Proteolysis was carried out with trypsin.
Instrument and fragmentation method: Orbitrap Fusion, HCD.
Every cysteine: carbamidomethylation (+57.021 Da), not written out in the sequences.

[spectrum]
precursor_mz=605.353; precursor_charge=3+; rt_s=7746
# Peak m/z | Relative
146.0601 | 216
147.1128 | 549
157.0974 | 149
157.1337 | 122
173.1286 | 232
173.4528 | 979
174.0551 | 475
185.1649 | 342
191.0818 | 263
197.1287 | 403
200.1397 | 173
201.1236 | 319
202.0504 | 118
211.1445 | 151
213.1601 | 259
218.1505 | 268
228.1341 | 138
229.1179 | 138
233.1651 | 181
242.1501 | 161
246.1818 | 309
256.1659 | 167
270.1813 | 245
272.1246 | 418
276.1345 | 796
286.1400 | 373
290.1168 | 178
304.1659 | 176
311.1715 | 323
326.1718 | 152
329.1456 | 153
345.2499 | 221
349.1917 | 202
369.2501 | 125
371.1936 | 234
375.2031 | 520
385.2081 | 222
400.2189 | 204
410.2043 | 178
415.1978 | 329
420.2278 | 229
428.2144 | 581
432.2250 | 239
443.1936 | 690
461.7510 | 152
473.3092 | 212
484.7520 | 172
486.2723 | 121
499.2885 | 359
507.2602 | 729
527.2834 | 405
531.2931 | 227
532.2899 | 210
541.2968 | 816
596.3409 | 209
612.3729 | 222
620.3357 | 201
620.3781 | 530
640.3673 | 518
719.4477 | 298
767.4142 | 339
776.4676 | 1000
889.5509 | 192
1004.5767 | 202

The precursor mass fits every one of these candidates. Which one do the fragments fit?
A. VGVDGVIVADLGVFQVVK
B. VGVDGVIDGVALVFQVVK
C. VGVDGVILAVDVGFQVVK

Result: A, VGVDGVIVADLGVFQVVK. The b and y ions that match come to 16 for A, 13 for B and 14 for C.

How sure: 99%
Interpreted peaks: 147.11 y_1, 157.10 b_2, 173.13 y_3^2, 246.18 y_2, 256.17 b_3, 270.18 int. GVI, 272.12 int. GVD, 286.14 int. VAD, 304.17 int. GVF, 329.15 int. GVDG, 345.25 y_3, 369.25 int. GVIV, 371.19 b_4, 375.20 int. VFQ, 385.21 int. DGVI, 400.22 a_5, 410.20 b_5-H2O, 428.21 b_5, 432.23 int. GVFQ, 473.31 y_4, 499.29 a_6, 527.28 b_6, 612.37 a_7, 620.38 y_5, 640.37 b_7, 719.45 y_6, 776.47 y_7, 889.55 y_8, 1004.58 y_9